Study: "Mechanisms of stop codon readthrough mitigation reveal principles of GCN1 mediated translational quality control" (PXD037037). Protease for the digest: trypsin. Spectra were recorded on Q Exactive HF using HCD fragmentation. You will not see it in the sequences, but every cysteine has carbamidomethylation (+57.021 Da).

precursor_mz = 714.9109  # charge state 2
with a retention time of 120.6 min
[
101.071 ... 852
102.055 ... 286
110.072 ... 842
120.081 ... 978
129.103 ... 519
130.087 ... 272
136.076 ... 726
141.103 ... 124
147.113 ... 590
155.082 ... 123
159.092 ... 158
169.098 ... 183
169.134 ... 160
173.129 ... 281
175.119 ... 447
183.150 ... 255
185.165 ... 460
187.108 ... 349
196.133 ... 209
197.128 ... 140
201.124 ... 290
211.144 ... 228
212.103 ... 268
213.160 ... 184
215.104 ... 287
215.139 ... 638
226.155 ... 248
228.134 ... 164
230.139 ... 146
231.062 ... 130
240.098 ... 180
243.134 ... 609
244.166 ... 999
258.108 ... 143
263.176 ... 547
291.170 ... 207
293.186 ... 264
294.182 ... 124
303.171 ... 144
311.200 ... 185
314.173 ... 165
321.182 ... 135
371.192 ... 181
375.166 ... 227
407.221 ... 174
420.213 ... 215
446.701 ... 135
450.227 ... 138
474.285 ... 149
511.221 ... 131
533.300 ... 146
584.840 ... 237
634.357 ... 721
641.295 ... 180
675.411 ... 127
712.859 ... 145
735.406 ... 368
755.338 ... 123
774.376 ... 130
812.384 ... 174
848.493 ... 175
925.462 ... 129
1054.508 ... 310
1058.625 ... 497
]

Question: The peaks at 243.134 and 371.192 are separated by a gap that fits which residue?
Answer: Gap of 128.058 observed, consistent with residue mass 128.059 for glutamine (Q).

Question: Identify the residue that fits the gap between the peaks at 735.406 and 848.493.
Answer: A difference of 113.087 is observed; it matches leucine or isoleucine (L/I), residue mass 113.084.

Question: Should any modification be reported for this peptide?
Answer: Modifications to report: none.

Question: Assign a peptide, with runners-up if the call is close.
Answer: LEQPLLTPNYLK
How sure: firm
Competing matches: none close

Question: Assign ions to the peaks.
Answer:
ion	m/z
y1	147.113
y5	634.357
y6	735.406
y7	848.493
y9	1058.625
b2	243.134
b3	371.192
y1-H2O	129.103
y1-NH3	130.087
y10-H2O²⁺	584.840
a2	215.139
int(PNY)	375.166
imm Q	101.071
imm E	102.055
imm Y	136.076

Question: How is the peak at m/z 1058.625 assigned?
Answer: The identity of the m/z 1058.625 peak is y9: the last 9 residues (PLLTPNYLK), charge 1+.

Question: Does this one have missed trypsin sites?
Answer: No missed cleavages.

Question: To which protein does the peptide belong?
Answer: GRAM domain-containing protein (C18B2.4, Q18075, Caenorhabditis elegans), residues 82 to 93.

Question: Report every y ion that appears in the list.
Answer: y1, y5, y6, y7 and y9.